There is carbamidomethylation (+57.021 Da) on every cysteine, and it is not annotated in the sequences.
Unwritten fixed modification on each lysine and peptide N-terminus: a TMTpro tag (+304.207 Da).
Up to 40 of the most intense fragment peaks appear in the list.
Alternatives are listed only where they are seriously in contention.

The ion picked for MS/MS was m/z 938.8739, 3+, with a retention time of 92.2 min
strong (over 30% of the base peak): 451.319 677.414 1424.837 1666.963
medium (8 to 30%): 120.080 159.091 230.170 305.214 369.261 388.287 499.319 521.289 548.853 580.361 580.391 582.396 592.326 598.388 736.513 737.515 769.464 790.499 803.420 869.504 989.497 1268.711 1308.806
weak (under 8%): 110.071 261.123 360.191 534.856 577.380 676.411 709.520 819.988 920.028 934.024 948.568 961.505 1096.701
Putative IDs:
1. KPYVVNDLEAEASLPEK - 99%
PTMs: only the fixed ones
Monoisotopic mass: 2813.5996 Da
Share of listed intensity explained: 67%
Backbone bonds with an ion: 13 of 16
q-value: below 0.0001
Source protein: Nucleolar protein 16 (Nop16, Q9CPT5)
Position in protein: 90-106
Taxon: Mus musculus
Residues the ladder does not order: P2-Y3, N6-D7, A12-S13
Fragment annotation: 451.32 = y1; 580.36 = y2; 677.41 = y3; 790.50 = y4; 948.57 = y6; 737.52 = b1; 369.26 = b1^2+; 499.32 = b3^2+; 1096.70 = b4; 548.85 = b4^2+; 598.39 = b5^2+; 1424.84 = b7; 769.46 = b8^2+; 1666.96 = b9; 869.50 = b10^2+; 934.02 = b11^2+; 709.52 = a1; 261.12 = internal PY; 360.19 = internal PYV; 305.21 = cleaved tag

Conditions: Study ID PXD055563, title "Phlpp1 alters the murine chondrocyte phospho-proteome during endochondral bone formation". This sample is of Mus musculus origin. The sample: material: chondrocytes; extract: total protein (unenriched); fraction: 06. The protein sample was treated with trypsin for digestion. Measured on Orbitrap Fusion Lumos.